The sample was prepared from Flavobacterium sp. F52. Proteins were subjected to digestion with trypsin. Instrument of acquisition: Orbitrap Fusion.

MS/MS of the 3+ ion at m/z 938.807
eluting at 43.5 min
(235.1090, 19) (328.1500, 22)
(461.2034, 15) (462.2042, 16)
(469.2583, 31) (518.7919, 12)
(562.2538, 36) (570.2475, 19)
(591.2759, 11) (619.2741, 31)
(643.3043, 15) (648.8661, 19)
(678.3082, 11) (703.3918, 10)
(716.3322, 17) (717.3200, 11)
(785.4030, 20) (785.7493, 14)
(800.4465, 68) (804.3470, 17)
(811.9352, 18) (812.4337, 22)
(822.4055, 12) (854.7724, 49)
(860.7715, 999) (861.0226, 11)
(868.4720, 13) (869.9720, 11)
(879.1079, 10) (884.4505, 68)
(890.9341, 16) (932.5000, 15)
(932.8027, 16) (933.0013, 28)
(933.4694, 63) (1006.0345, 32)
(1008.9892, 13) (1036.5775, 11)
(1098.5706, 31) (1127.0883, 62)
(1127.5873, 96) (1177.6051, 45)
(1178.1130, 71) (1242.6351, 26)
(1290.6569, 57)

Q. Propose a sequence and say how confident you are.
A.
1) YAPETGGQFQLYYFLVHPNLVTEK (prob. 99%)

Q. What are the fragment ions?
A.
860.77  y22^3
1127.59  y19^2+i
1178.11  y20^2+i
884.45  y23^3
800.45  y7
1127.09  y19^2
1290.66  y22^2
1177.61  y20^2
562.25  b5
1006.03  y16^2
469.26  y8^2
1098.57  y18^2
619.27  b6
933.00  y15^2+i
328.15  int(PET)
812.43  y13^2+i
235.11  b2
570.25  int(PETGGQ)
648.87  y11^2
811.94  y13^2
804.35  b8
932.80  p-H2O^3
932.50  y15^2
461.20  b4
868.47  y14^2
518.79  y9^2
591.28  a6
1036.58  y9
703.39  y6